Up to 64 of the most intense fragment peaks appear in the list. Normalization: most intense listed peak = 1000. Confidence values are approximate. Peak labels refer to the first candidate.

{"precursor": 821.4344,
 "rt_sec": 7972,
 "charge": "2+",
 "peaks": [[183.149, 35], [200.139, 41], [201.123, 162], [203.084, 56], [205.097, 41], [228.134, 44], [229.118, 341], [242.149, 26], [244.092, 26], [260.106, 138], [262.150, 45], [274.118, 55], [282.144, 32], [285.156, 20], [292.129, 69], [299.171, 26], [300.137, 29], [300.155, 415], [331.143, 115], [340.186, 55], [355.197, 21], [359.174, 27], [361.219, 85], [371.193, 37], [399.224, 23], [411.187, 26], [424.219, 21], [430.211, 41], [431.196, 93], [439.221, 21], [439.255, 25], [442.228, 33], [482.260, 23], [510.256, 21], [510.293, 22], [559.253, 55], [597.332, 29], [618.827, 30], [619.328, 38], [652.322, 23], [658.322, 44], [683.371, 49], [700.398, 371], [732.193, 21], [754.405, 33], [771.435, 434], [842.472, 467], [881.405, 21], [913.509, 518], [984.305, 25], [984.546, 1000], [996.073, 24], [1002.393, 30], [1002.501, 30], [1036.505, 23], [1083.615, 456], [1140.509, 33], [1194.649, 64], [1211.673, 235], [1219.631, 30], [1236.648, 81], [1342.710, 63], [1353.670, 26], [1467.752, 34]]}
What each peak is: y2+ +SR at 262.150; y3+ +V at 361.219; y6+ +PIE at 700.398; y7+ +A at 771.435; y8+ +A at 842.472; y9+ +A at 913.509; y10+ +A at 984.546; y11+ +V at 1083.615; y12+ +Q at 1211.673; y13+ +M at 1342.710; b2+ +DL at 229.118; b3+ +A at 300.155; b4+ +M at 431.196; b5+ +Q at 559.253; b6+ +V at 658.322; b15+ at 1467.752; y6-NH3+ at 683.371; y7-NH3+ at 754.405; y12-NH3+ at 1194.649; y12-H2O++ at 597.332; b3-H2O+ at 282.144; a2+ at 201.123; int QV-CO at 200.139; int AM at 203.084; int QV at 228.134; int VAA at 242.149; int MQ at 260.106; int AAAA at 285.156; int QVA at 299.171; int AMQ at 331.143; int PIE at 340.186; int MQV at 359.174; int AMQV at 430.211; int PIEV at 439.255
Putative peptide: DLAMQVAAAAPIEVSR
Estimated confidence: very strong, 99%
Calculated monoisotopic mass: 1640.8556 Da | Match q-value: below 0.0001

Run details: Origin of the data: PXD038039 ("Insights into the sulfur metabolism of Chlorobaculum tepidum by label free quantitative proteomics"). The sample material stems from Chlorobaculum tepidum TLS. Conditions of this sample: material: whole cell lysate; time: 20 hours post incubation. The peptides result from digestion with trypsin. The fragmentation method was HCD.